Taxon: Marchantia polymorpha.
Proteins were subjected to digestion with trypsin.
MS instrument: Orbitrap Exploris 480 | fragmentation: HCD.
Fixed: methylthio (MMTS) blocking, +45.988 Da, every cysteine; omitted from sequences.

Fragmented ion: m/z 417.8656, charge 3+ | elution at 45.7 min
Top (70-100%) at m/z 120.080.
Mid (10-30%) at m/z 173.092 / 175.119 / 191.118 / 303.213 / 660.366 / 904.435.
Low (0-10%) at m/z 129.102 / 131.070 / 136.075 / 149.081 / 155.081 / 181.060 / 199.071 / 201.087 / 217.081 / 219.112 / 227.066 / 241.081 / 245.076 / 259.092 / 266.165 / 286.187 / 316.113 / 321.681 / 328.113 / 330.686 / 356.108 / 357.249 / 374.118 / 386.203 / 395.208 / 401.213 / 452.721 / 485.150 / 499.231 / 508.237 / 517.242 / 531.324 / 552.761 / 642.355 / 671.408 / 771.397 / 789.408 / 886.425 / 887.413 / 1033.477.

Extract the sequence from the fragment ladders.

The precursor is at m/z 417.8656, its charge is 3+, and its neutral mass is 1250.575 Da.

The y series goes from the C-terminus, and its starting value is water plus a proton (19.018):
y1 175.119: +156.101 = R
y2 303.213: +128.094 = K
y4 531.324: +228.111 = a gap (could be D + L/I, or E + V, or M + P, in either order)
y5 660.366: +129.042 = E
y6 789.408: +129.042 = E
y7 904.435: +115.027 = D
y8 1033.477: +129.042 = E
From the final y ion to the whole peptide (MH+): 218.11 = a gap (could be A + F, in either order)

Putting the steps together: [218.11]EDEE[228.111]KR. This is not a full sequence.

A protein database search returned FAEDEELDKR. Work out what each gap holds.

218.11 = FA (calculated 218.106)
228.111 = LD (calculated 228.111)
The peptide's calculated mass is 1250.578 Da.

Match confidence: 0.99
Ions assigned: {"imm F": 120.080, "internal AE-CO": 173.092, "y1": 175.119, "a2": 191.118, "internal AE": 201.087, "internal ED-CO": 217.081, "b2": 219.112, "internal ED-H2O": 227.066, "internal EE-H2O": 241.081, "internal ED": 245.076, "internal EE": 259.092, "y4++": 266.165, "y2-NH3": 286.187, "y2": 303.213, "internal AED": 316.113, "y5-H2O++": 321.681, "y5++": 330.686, "internal EDE-H2O": 356.108, "internal EDE": 374.118, "y6-H2O++": 386.203, "y6++": 395.208, "y3-NH3": 401.213, "y7++": 452.721, "y8-H2O++": 508.237, "y8++": 517.242, "y4": 531.324, "y9++": 552.761, "y5-H2O": 642.355, "y5": 660.366, "y6-H2O": 771.397, "y6": 789.408, "y7-H2O": 886.425, "y7-NH3": 887.413, "y7": 904.435, "y8": 1033.477}